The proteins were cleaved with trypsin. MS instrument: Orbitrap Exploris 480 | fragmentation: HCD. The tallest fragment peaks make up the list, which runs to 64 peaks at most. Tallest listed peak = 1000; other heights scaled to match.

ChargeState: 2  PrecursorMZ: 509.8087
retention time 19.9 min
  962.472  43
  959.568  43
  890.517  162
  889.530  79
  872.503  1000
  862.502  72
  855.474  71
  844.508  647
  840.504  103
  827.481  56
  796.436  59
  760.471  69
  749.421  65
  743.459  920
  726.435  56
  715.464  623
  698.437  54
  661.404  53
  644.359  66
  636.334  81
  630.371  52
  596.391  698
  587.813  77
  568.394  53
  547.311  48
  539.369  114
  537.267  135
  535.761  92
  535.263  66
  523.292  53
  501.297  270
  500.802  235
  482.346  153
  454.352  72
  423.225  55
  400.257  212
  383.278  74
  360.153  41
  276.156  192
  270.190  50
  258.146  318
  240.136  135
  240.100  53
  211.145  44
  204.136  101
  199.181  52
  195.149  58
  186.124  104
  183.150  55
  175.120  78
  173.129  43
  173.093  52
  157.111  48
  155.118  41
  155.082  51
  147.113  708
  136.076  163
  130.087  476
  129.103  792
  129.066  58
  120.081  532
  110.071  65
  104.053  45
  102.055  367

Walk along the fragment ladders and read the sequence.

The uncharged mass of the precursor at m/z 509.8087 (2+) is 1017.603 Da.

y ions in order from the C-terminus, measured from water plus a proton (19.018):
y1 147.113: +128.095 = K
y2 276.156: +129.043 = E
y3 423.225: +147.069 = F
y ion 537.267: +114.042 = maybe N, or G + G
y ion 636.334: +99.067 = V
y ion 749.421: +113.087 = L/I
y ion 862.502: +113.081 = L/I
Delta mass, final y ion to intact peptide (MH+): 156.11 = R

Reading from the N-terminal end, the b series starts at a proton (1.007):
b2 270.190: +269.183 = possibly L/I + R (order not shown)
b3 383.278: +113.088 = L/I
b4 482.346: +99.068 = V
b5 539.369: +57.023 = G
b6 596.391: +57.022 = G
b7 743.459: +147.068 = F
b8 872.503: +129.044 = E
Between the last b ion and the whole peptide (MH+ - H2O): 128.10 = K

The match is RLLVGGFEK (calculated mass 1017.597 Da). Note that the steps do not separate L from I.

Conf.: almost certain, 99%
Peak labels:
b8	872.503
b7	743.459
y1-18	129.103
y1	147.113
b6	596.391
a8	844.508
a7	715.464
imm(F)	120.081
y1-17	130.087
imm(E)	102.055
y2-18	258.146
precursor-17^2	501.297
precursor-18^2	500.802
y2	276.156
b4	482.346
y5	537.267
b5	539.369
y6	636.334
b3	383.278
y8	862.502
a4	454.352
b8-17	855.474
y7	749.421
b7-17	726.435
y3	423.225
a6	568.394
b2	270.190